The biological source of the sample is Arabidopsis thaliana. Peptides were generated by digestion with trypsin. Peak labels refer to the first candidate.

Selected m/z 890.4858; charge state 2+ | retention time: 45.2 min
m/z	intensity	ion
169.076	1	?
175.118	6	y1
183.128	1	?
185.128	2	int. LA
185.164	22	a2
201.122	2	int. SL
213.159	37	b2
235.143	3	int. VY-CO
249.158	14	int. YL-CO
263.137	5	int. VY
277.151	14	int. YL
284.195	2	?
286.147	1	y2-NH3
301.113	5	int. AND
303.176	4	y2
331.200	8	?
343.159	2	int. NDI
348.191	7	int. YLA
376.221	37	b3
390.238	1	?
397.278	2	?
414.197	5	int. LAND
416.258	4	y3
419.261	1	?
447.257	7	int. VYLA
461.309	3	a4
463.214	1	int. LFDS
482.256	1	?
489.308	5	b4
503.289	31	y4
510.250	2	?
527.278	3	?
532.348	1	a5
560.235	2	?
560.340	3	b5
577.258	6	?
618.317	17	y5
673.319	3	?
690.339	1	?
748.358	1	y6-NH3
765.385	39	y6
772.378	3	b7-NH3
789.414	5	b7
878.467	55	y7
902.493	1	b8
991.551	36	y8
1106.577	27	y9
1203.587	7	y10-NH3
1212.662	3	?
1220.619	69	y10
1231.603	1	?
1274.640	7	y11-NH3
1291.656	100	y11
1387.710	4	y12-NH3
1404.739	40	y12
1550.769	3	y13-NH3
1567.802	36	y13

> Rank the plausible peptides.
IVYLANDILFDSLQR
Confidence in the match: secure

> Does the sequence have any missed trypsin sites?
No missed sites.